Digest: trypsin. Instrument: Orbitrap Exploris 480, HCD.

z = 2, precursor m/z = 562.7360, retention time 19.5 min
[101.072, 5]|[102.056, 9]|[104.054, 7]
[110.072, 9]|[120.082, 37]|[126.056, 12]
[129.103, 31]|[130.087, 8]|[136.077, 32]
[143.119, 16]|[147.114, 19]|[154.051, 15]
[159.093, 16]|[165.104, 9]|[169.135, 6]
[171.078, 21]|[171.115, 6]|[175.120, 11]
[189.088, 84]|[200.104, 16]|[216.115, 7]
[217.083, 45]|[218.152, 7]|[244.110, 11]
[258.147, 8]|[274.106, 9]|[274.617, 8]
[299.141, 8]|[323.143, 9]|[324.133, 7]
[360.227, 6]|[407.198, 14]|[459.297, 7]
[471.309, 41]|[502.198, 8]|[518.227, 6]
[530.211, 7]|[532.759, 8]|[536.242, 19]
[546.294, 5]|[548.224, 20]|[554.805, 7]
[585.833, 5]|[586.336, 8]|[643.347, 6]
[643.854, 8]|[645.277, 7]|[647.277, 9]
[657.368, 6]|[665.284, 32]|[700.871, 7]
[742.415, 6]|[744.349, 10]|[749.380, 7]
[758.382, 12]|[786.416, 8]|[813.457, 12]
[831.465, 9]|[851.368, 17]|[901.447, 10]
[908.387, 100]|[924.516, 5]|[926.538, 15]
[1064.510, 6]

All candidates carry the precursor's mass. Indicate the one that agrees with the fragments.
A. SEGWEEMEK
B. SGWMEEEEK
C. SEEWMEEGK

Candidate A.

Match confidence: 0.99
Marked peaks: 147.114 = y1, 407.198 = y3, 536.242 = y4, 665.284 = y5, 851.368 = y6, 908.387 = y7, 217.083 = b2, 274.106 = b3, 129.103 = y1-H2O, 130.087 = y1-NH3, 258.147 = y2-H2O, 518.227 = y4-H2O, 647.277 = y5-H2O, 189.088 = a2, 216.115 = internal GW-CO, 244.110 = internal GW, 502.198 = internal EGWE, 102.056 = imm. E, 104.054 = imm. M, 159.093 = imm. W